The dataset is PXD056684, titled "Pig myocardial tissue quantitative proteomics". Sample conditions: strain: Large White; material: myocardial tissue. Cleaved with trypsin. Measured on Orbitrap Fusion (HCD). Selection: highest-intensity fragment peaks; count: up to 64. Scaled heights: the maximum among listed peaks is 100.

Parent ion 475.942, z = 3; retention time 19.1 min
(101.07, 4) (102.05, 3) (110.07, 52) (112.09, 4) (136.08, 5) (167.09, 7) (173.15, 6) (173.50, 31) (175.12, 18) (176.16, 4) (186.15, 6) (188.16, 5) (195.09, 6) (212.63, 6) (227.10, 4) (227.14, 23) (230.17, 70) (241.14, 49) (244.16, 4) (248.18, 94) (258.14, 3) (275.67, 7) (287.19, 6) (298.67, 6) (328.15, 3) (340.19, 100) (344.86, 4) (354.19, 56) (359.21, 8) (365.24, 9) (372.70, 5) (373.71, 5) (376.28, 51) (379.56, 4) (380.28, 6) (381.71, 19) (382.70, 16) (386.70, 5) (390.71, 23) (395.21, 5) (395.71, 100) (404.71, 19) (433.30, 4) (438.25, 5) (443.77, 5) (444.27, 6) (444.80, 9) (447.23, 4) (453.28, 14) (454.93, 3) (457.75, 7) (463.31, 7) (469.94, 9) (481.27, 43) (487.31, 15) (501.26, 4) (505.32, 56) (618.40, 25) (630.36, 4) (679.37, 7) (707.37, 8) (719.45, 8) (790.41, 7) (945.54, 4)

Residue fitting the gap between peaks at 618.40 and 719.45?
The separation is 101.05, consistent with threonine (T) at residue mass 101.05.

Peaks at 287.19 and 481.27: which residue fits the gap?
The peaks are 194.08 apart, matching histidine (H) with carbamidomethylation with residue mass 194.08.

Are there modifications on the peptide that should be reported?
Yes, namely a TMT 6/10/11-plex tag on the N-terminus, carbamidomethylation on H2 and a TMT 6/10/11-plex tag on K8.

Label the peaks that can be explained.
376.28 [y1] | 505.32 [y2] | 618.40 [y3] | 719.45 [y4] | 945.54 [y6] | 287.19 [b1] | 481.27 [b2] | 241.14 [b2^2+] | 707.37 [b4] | 354.19 [b4^2+] | 404.71 [b5^2+] | 487.31 [y2-18] | 244.16 [y2-18^2+] | 790.41 [b5-18] | 395.71 [b5-18^2+] | 453.28 [a2] | 679.37 [a4] | 469.94 [p-18^3+] | 227.10 [internal-PE] | 328.15 [internal-PET] | 102.05 [imm E] | 110.07 [imm H] | 230.17 [intact tag]

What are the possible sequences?
(+229.16)-GH(+57.02)PETLEK(+229.16)
Reliability: 90%
Other contenders: -

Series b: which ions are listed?
b1, b2, b4 and b5.